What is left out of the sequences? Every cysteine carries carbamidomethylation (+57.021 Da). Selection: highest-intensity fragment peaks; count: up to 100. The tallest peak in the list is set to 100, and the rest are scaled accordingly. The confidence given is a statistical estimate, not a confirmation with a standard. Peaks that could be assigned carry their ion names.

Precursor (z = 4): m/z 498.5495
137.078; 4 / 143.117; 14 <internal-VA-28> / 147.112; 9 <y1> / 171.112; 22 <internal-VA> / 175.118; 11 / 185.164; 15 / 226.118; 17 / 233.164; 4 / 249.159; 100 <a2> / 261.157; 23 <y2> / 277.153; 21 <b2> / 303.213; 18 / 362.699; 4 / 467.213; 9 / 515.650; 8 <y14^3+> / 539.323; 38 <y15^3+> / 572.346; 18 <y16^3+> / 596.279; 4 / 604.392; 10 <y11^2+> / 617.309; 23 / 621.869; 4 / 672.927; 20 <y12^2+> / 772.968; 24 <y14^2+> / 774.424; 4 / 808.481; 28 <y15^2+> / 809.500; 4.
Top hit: YLVAAEHAGLRPLLLLNK (45%); else YLVAAEHAGIRPLLLLNK (45%)
The I/L forms fit the peaks equally well.
Precursor neutral mass: 1990.169 Da

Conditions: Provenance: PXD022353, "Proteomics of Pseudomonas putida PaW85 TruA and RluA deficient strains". This sample is of Pseudomonas putida KT2440 origin. Recorded for this sample: strain: PaW85 (KT2440 isogenic); material: whole cells; genotype: rluA deletion; medium: M9 glucose + casamino acids; time: mid-log phase. Proteins were subjected to digestion with trypsin. Data acquired on LTQ Orbitrap XL.